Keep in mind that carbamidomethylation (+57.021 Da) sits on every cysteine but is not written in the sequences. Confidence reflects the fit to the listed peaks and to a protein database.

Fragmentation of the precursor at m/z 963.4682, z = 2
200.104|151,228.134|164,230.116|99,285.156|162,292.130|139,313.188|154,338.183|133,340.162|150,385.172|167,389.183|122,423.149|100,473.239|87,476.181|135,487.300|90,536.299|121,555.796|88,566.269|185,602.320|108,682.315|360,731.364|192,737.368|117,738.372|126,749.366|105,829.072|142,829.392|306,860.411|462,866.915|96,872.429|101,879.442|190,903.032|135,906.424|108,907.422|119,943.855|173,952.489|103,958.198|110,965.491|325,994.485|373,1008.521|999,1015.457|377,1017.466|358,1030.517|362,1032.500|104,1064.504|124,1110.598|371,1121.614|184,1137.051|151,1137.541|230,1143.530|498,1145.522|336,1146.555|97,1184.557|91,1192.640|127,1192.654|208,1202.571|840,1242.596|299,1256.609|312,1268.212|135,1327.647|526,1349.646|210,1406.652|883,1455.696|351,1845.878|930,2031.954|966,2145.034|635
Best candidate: VGQWQALQWFGSEAYR, probability 99%
Modified residues: none
Intensity explained: 18%
Bond coverage: 9 of 15
Order not fixed by the main ion series: V1-Q3, G11-A14, Y15-R16
Ion assignments: 338.183 y2, 682.315 y6, 829.392 y7, 1015.457 y8, 1143.530 y9, 1256.609 y10, 1327.647 y11, 1455.696 y12, 285.156 b3

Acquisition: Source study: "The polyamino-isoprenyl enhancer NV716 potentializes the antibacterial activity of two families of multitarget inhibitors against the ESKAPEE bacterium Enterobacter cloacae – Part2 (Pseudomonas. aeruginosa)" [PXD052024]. This sample is of Pseudomonas aeruginosa BWHPSA046 origin. Protease: trypsin. Acquisition was done on Q Exactive Plus. Fragment peaks have been charge-reduced to 1+ wherever their charge could be determined.